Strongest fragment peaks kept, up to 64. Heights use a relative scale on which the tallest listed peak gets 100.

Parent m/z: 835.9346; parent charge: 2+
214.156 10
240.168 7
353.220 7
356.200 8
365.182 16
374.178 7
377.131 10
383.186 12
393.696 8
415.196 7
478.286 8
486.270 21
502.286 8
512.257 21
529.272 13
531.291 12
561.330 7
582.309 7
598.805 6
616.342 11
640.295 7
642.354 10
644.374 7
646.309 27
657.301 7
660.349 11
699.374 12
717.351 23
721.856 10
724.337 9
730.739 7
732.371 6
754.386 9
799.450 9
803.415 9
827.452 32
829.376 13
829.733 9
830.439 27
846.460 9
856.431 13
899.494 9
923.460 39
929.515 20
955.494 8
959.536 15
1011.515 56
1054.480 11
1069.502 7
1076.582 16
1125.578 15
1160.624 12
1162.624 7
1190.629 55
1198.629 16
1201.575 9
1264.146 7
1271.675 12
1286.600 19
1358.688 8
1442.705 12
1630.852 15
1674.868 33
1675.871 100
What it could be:
* QIASFIGVTPEFFSK | 90%
Modified residues: none | Formula: C80H119N17O22 | Calculated mass: 1669.8716 Da | Intensity explained: 19% | Backbone bonds with an ion: 4 of 14 | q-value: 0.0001 | Neutral mass: 1669.855 Da
Explained peaks: 754.386 -> y6 | 1011.515 -> y9 | 1271.675 -> y11 | 1358.688 -> y12 | 640.295 -> y5-NH3 | 383.186 -> b4-NH3 | 529.272 -> b5-H2O | 642.354 -> b6-H2O | 699.374 -> b7-H2O | 799.450 -> b8-NH3 | 899.494 -> b9-H2O | 1125.578 -> b11-H2O | 214.156 -> a2

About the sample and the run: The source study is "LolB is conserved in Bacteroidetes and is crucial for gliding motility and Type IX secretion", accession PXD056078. The analysed material came from Flavobacterium johnsoniae. Peptides were produced with trypsin as the protease. The mass spectrometer used for acquisition was timsTOF Pro.